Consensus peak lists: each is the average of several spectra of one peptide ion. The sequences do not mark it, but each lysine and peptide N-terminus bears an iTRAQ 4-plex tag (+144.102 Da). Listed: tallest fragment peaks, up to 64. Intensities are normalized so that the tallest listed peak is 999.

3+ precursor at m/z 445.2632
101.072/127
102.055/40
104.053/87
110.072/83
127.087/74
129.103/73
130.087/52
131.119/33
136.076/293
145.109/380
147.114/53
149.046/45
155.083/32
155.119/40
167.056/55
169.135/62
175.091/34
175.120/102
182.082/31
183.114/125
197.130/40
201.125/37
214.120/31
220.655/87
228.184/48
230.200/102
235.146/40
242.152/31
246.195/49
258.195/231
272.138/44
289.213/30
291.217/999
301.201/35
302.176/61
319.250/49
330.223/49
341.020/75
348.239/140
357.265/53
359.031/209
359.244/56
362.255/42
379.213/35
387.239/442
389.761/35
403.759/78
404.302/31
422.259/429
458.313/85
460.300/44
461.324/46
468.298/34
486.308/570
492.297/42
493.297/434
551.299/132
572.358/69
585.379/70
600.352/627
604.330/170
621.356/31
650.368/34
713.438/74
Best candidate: LEVNLQAMK (firm)
PTMs: only the fixed ones; Calculated monoisotopic mass: 1332.7679 Da; Intensity explained: 64%; Residues the ladder does not order: none
Fragment matches:
mz,ion
101.072,immonium Q
102.055,immonium E
104.053,immonium M
145.109,whole tag
214.120,internal VN
230.200,a1
242.152,internal LQ
258.195,b1
291.217,y1
359.244,a2
387.239,b2
422.259,y2
458.313,a3
468.298,b3-H2O
486.308,b3
493.297,y3
572.358,a4
600.352,b4
604.330,y4-NH3
621.356,y4
713.438,b5

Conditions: The sample was prepared from Plasmodium falciparum. Fragmentation technique: HCD.